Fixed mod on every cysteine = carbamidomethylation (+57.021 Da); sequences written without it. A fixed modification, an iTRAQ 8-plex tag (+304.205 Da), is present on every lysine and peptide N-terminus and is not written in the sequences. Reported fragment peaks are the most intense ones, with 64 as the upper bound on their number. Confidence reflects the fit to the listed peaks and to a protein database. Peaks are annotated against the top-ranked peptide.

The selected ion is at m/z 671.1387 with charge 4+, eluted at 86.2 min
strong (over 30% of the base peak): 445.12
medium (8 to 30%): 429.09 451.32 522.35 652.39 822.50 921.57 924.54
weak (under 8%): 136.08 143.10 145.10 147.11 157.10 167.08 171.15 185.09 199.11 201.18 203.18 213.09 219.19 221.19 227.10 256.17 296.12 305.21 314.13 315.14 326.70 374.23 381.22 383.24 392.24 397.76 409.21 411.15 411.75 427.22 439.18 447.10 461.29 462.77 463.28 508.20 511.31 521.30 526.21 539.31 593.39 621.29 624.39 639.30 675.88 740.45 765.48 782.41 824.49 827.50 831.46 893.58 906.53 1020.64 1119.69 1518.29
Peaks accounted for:
451.32	y1
522.35	y2
593.39	y3
740.45	y4
827.50	y5
924.54	y6
462.77	y6^2
675.88	y10^2
831.46	y13^2
392.24	b1
539.31	b2
652.39	b3
765.48	b4
822.50	b5
921.57	b6
1020.64	b7
906.53	y6-H2O
521.30	b2-H2O
511.31	a2
624.39	a3
893.58	a6
256.17	internal GVV
296.12	internal PES-H2O
314.13	internal PES
409.21	internal VPDP
427.22	internal PESL
439.18	internal PDPE
526.21	internal PDPES
639.30	internal PDPESL
305.21	intact tag
315.14	internal PES iso1
Peptide: SFLIGVVVPDPESLPSFAAK - confident, 99%
Modifications: only the fixed ones | Calculated monoisotopic mass: 2680.5301 Da | Share of listed intensity explained: 45% | Bonds covered: 14 of 19 | Protein match: Long-chain-fatty-acid--CoA ligase 5 (Acsl5, O88813) | Location: 580-599

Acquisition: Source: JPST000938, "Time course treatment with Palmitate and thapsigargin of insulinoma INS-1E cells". Source organism: Rattus rattus. Recorded for this sample: material: INS-1E insulinoma cells; strain: INS-1E. Proteins were digested with trypsin. Measured on LTQ Orbitrap Velos (HCD).